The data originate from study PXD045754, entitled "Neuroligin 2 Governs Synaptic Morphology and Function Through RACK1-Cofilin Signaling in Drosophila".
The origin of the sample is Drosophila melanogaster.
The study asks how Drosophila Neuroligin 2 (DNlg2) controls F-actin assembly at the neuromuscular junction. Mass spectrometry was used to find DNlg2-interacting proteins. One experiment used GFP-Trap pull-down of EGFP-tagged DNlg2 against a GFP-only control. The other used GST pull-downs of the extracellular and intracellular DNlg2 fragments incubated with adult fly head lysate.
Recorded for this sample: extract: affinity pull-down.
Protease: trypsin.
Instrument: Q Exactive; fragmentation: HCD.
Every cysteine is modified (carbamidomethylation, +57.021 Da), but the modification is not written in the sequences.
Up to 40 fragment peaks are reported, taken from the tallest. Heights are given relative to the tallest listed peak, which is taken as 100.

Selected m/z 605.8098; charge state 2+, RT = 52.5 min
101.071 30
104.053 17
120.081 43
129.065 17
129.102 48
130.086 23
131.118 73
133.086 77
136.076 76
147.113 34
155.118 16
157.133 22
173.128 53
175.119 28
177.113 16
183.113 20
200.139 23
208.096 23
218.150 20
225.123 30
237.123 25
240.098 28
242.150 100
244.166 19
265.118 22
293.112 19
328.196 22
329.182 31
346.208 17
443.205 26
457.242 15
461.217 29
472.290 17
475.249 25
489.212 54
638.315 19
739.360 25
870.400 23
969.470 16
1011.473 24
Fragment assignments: 147.11 -> y_1 +K | 218.15 -> y_2 +A | 346.21 -> y_3 +Q | 475.25 -> y_4 +E | 638.32 -> y_5 +Y | 739.36 -> y_6 +T | 870.40 -> y_7 +M | 969.47 -> y_8 +V | 242.15 -> b_2 +IQ | 129.10 -> y_1-18 | 130.09 -> y_1-17 | 200.14 -> y_2-18 | 328.20 -> y_3-18 | 329.18 -> y_3-17 | 457.24 -> y_4-18 | 225.12 -> b_2-17 | 101.07 -> immonium Q | 104.05 -> immonium M | 136.08 -> immonium Y
Sequence: IQVMTYEQAK
Conf.: 0.99
Alternatives: none in contention
Precursor error: -1.1 ppm
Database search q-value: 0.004
Protein: Catalase (Cat, P17336)
Position in protein: 279-288
Neutral mass: 1209.605 Da
Order not shown by the fragments: I1-Q2